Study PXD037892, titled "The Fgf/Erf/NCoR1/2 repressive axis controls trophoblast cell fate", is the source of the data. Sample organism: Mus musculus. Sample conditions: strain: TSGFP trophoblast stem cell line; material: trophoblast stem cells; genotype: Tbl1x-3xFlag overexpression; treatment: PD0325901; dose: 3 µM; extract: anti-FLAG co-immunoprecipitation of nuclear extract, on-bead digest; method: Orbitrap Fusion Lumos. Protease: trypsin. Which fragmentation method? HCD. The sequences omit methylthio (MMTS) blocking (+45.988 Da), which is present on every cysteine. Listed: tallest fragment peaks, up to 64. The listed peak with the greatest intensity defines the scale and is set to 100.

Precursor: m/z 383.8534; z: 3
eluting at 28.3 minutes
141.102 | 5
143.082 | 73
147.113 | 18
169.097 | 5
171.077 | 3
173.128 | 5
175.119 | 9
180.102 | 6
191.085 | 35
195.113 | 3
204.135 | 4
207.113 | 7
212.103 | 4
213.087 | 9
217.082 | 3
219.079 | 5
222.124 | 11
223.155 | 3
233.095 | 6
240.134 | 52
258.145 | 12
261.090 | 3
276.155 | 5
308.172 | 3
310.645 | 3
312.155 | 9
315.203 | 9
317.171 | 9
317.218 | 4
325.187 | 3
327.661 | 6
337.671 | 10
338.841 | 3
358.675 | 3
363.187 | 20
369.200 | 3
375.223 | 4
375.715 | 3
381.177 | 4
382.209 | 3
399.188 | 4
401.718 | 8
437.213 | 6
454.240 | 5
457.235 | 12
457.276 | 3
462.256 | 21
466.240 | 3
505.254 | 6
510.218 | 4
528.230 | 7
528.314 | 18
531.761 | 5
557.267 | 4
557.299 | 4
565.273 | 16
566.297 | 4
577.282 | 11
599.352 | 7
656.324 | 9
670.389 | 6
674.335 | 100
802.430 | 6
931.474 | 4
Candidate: SMEKPDVSEK
Conf.: confident
Other contenders: none close
Modifications: none
Formula: C47H80N12O19S
Theoretical neutral mass: 1148.5383 Da
Precursor mass error: +0.0 ppm
Explained intensity: 50%
Backbone bonds with an ion: 9 of 9
Taxon: Mus musculus
Fragment ions:
- 147.11: y1
- 276.16: y2
- 363.19: y3
- 462.26: y4
- 577.28: y5
- 674.34: y6
- 337.67: y6^2
- 802.43: y7
- 401.72: y7^2
- 931.47: y8
- 466.24: y8^2
- 531.76: y9^2
- 219.08: b2
- 258.15: y2-H2O
- 656.32: y6-H2O
- 457.24: y8-H2O^2
- 191.09: a2
- 213.09: PD internal
- 217.08: SE internal
- 233.10: ME-CO internal
- 261.09: ME internal
- 312.16: PDV internal
- 399.19: PDVS internal
- 528.23: PDVSE internal